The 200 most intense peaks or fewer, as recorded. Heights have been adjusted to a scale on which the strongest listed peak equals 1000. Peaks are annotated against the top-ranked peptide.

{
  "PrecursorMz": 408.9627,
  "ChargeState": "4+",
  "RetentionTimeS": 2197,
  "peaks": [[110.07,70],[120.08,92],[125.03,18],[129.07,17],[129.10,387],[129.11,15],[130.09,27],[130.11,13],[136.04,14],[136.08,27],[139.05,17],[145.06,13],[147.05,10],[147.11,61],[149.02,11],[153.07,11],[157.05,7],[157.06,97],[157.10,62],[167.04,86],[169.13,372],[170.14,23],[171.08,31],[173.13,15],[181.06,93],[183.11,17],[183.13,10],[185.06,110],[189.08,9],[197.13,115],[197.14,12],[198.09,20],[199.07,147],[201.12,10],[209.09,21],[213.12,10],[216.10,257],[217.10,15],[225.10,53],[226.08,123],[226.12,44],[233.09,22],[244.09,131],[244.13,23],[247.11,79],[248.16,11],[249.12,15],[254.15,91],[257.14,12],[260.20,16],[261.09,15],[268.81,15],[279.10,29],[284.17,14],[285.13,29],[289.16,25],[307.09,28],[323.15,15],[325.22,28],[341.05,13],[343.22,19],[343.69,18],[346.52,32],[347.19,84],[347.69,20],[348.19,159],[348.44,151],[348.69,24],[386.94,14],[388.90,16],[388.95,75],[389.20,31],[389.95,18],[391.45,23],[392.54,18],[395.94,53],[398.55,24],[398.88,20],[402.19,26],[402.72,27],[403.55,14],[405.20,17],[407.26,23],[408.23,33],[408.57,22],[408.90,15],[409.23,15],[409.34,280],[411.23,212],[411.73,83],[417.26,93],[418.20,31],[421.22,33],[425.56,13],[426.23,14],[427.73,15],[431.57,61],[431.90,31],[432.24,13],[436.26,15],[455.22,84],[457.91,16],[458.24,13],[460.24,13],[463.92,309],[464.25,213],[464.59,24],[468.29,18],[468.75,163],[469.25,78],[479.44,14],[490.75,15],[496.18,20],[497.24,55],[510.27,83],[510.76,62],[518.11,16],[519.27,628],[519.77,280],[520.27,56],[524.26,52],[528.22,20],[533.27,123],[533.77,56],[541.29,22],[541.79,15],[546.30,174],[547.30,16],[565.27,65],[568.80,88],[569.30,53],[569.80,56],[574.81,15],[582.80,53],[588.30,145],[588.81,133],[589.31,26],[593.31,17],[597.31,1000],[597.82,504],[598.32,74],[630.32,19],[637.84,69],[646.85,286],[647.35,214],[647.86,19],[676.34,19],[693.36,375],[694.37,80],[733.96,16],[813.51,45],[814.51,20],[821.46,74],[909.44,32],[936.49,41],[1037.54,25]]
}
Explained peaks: F immonium = 120.08, y1-H2O = 129.10, y1-NH3 = 130.09, y1-H2O isotope = 130.11, y1 = 147.11, internal VG = 157.10, internal PV-CO = 169.13, internal PV-CO isotope = 170.14, internal VT-CO = 173.13, internal VT-H2O = 183.11, internal PV = 197.13, internal VT = 201.12, a2 = 216.10, a2 isotope = 217.10, b2-H2O = 226.08, b2 = 244.09, internal DK = 244.13, internal PVG = 254.15, y8^3+ = 346.52, y5^2+ = 347.19, y5^2+ isotope = 347.69, y12^4+ = 348.19, y12^4+ isotope = 348.44, y12^4+ 2nd isotope = 348.69, y10^3+ = 398.55, y6-NH3^2+ = 402.72, y6^2+ = 411.23, y6^2+ isotope = 411.73, y3 = 417.26, y11^3+ = 431.57, y11^3+ isotope = 431.90, y11^3+ 2nd isotope = 432.24, y12^3+ = 463.92, y12^3+ isotope = 464.25, y12^3+ 2nd isotope = 464.59, y7^2+ = 468.75, y7^2+ isotope = 469.25, b5 = 497.24, y8-H2O^2+ = 510.27, y8-H2O^2+ isotope = 510.76, y8^2+ = 519.27, y8^2+ isotope = 519.77, y8^2+ 2nd isotope = 520.27, y4 = 546.30, y9^2+ = 568.80, y10-H2O^2+ = 588.30, y10-H2O^2+ isotope = 588.81, y10-H2O^2+ 2nd isotope = 589.31, y10^2+ = 597.31, y10^2+ isotope = 597.82, y10^2+ 2nd isotope = 598.32, y11-H2O^2+ = 637.84, y11^2+ = 646.85, y11^2+ isotope = 647.35, y11^2+ 2nd isotope = 647.86, y5-NH3 = 676.34, y5 = 693.36, y5 isotope = 694.37, y6 = 821.46, y7 = 936.49, y8 = 1037.54
Candidate sequences:
1. NEPVGVTDKFENRK | confident, 99%
Chemical formula: C70H113N21O24
Mass error: -3.1 ppm
Organism: Homo sapiens
Residues the ladder does not order: N1-E2, N12-R13

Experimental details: Material from Homo sapiens was analysed. Which fragmentation method? HCD.